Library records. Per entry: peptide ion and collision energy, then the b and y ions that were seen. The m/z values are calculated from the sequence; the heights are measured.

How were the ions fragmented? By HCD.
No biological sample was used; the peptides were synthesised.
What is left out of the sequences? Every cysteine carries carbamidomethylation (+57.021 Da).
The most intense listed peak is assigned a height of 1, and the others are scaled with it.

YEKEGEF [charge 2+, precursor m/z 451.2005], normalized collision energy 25
Mz=166.086 y=0.660 assignment=y1
Mz=293.113 y=0.290 assignment=b2
Mz=368.661 y=0.090 assignment=b6++
Mz=421.208 y=0.030 assignment=b3
Mz=481.193 y=0.040 assignment=y4
Mz=550.251 y=0.040 assignment=b4
Mz=607.272 y=0.040 assignment=b5
Mz=609.288 y=1.000 assignment=y5
Mz=736.315 y=0.410 assignment=b6
Mz=738.330 y=0.760 assignment=y6

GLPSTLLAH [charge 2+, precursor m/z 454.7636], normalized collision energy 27
Mz=156.077 y=0.100 assignment=y1
Mz=171.113 y=0.040 assignment=b2
Mz=227.114 y=0.040 assignment=y2
Mz=340.198 y=0.030 assignment=y3
Mz=369.711 y=1.000 assignment=y7++
Mz=453.282 y=0.030 assignment=y4
Mz=554.330 y=0.090 assignment=y5
Mz=641.362 y=0.130 assignment=y6
Mz=738.414 y=0.170 assignment=y7

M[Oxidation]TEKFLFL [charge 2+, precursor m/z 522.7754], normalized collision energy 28
Mz=132.102 y=0.660 assignment=y1
Mz=249.090 y=0.180 assignment=b2
Mz=279.170 y=0.820 assignment=y2
Mz=327.152 y=0.020 assignment=b5++
Mz=378.133 y=0.060 assignment=b3
Mz=383.694 y=0.050 assignment=b6++
Mz=457.228 y=0.070 assignment=b7++
Mz=506.228 y=0.070 assignment=b4
Mz=653.296 y=0.330 assignment=b5
Mz=667.418 y=0.140 assignment=y5
Mz=766.380 y=1.000 assignment=b6
Mz=796.460 y=0.190 assignment=y6
Mz=897.508 y=0.060 assignment=y7
Mz=913.449 y=0.430 assignment=b7

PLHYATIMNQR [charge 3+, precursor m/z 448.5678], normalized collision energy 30
Mz=175.119 y=0.120 assignment=y1
Mz=256.137 y=0.080 assignment=b4++
Mz=274.634 y=0.040 assignment=y4++
Mz=291.655 y=0.100 assignment=b5++
Mz=303.178 y=0.090 assignment=y2
Mz=342.179 y=0.060 assignment=b6++
Mz=348.203 y=0.220 assignment=b3
Mz=417.220 y=0.460 assignment=y3
Mz=511.266 y=0.080 assignment=b4
Mz=548.261 y=1.000 assignment=y4
Mz=567.280 y=0.010 assignment=y9++
Mz=582.303 y=0.120 assignment=b5
Mz=661.345 y=0.180 assignment=y5
Mz=683.351 y=0.200 assignment=b6
Mz=762.393 y=0.160 assignment=y6
Mz=796.435 y=0.050 assignment=b7
Mz=833.430 y=0.050 assignment=y7

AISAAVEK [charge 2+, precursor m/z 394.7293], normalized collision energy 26
Mz=147.113 y=0.030 assignment=y1
Mz=185.128 y=0.190 assignment=b2
Mz=276.155 y=0.110 assignment=y2
Mz=375.224 y=0.060 assignment=y3
Mz=446.261 y=0.070 assignment=y4
Mz=517.298 y=0.060 assignment=y5
Mz=604.330 y=1.000 assignment=y6
Mz=717.414 y=0.030 assignment=y7

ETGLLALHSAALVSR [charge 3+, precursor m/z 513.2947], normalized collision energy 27
Mz=175.119 y=0.020 assignment=y1
Mz=231.098 y=0.050 assignment=b2
Mz=237.655 y=0.010 assignment=y4++
Mz=262.151 y=0.040 assignment=y2
Mz=288.119 y=0.020 assignment=b3
Mz=361.219 y=0.080 assignment=y3
Mz=420.738 y=0.390 assignment=y8++
Mz=474.303 y=0.070 assignment=y4
Mz=477.280 y=0.230 assignment=y9++
Mz=512.799 y=0.780 assignment=y10++
Mz=545.341 y=0.100 assignment=y5
Mz=569.341 y=1.000 assignment=y11++
Mz=616.378 y=0.090 assignment=y6
Mz=625.883 y=0.070 assignment=y12++
Mz=654.393 y=0.450 assignment=y13++
Mz=703.410 y=0.280 assignment=y7
Mz=704.917 y=0.070 assignment=y14++
Mz=840.469 y=0.110 assignment=y8
Mz=953.553 y=0.030 assignment=y9
Mz=1024.590 y=0.020 assignment=y10

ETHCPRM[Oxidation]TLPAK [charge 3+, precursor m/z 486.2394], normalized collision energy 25
Mz=147.113 y=0.544 assignment=y1
Mz=218.150 y=0.078 assignment=y2
Mz=231.098 y=0.133 assignment=b2
Mz=315.203 y=0.222 assignment=y3
Mz=368.156 y=0.122 assignment=b3
Mz=391.174 y=0.011 assignment=b6++
Mz=428.287 y=0.022 assignment=y4
Mz=464.692 y=0.011 assignment=b7++
Mz=465.266 y=0.667 assignment=y8++
Mz=515.216 y=0.056 assignment=b8++
Mz=528.187 y=0.089 assignment=b4
Mz=529.334 y=0.022 assignment=y5
Mz=545.281 y=1.000 assignment=y9++
Mz=571.758 y=0.433 assignment=b9++
Mz=613.810 y=0.956 assignment=y10++
Mz=620.284 y=0.133 assignment=b10++
Mz=655.803 y=0.533 assignment=b11++
Mz=664.334 y=0.122 assignment=y11++
Mz=676.370 y=0.022 assignment=y6
Mz=1142.508 y=0.022 assignment=b9

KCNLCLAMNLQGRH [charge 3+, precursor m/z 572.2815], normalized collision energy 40
Mz=156.077 y=1.000 assignment=y1
Mz=289.133 y=0.030 assignment=b2
Mz=369.199 y=0.260 assignment=y3
Mz=403.176 y=0.110 assignment=b3
Mz=428.216 y=0.030 assignment=y7++
Mz=497.258 y=0.320 assignment=y4
Mz=516.260 y=0.210 assignment=b4
Mz=610.342 y=0.140 assignment=y5
Mz=676.291 y=0.230 assignment=b5
Mz=724.385 y=0.260 assignment=y6
Mz=789.375 y=0.190 assignment=b6
Mz=855.425 y=0.140 assignment=y7
Mz=860.412 y=0.090 assignment=b7
Mz=926.463 y=0.090 assignment=y8

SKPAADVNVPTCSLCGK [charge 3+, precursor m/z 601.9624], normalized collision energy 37
Mz=147.113 y=0.090 assignment=y1
Mz=157.097 y=0.020 assignment=b3++
Mz=204.134 y=0.140 assignment=y2
Mz=216.134 y=0.200 assignment=b2
Mz=228.134 y=0.020 assignment=b5++
Mz=285.648 y=0.030 assignment=b6++
Mz=313.187 y=0.030 assignment=b3
Mz=362.659 y=0.020 assignment=y6++
Mz=364.165 y=0.540 assignment=y3
Mz=384.224 y=0.030 assignment=b4
Mz=392.203 y=0.010 assignment=b8++
Mz=413.183 y=0.020 assignment=y7++
Mz=461.710 y=0.360 assignment=y8++
Mz=477.249 y=0.190 assignment=y4
Mz=511.244 y=0.020 assignment=y9++
Mz=564.281 y=0.310 assignment=y5
Mz=568.265 y=0.410 assignment=y10++
Mz=570.288 y=0.360 assignment=b6
Mz=664.319 y=0.030 assignment=b13++
Mz=669.357 y=0.220 assignment=b7
Mz=724.312 y=0.420 assignment=y6
Mz=783.400 y=0.500 assignment=b8
Mz=825.359 y=0.470 assignment=y7
Mz=882.468 y=0.080 assignment=b9
Mz=922.412 y=1.000 assignment=y8
Mz=1021.481 y=0.020 assignment=y9

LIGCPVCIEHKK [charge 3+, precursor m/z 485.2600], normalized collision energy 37
Mz=147.113 y=0.200 assignment=y1
Mz=227.175 y=0.240 assignment=b2
Mz=275.208 y=0.260 assignment=y2
Mz=284.197 y=0.040 assignment=b3
Mz=407.716 y=0.090 assignment=y6++
Mz=412.267 y=0.580 assignment=y3
Mz=444.228 y=0.050 assignment=b4
Mz=457.250 y=0.090 assignment=y7++
Mz=505.776 y=0.710 assignment=y8++
Mz=541.309 y=0.270 assignment=y4
Mz=585.792 y=0.090 assignment=y9++
Mz=614.302 y=0.040 assignment=y10++
Mz=654.393 y=0.250 assignment=y5
Mz=814.424 y=0.920 assignment=y6
Mz=913.492 y=0.320 assignment=y7
Mz=1010.545 y=1.000 assignment=y8
Mz=1227.597 y=0.030 assignment=y10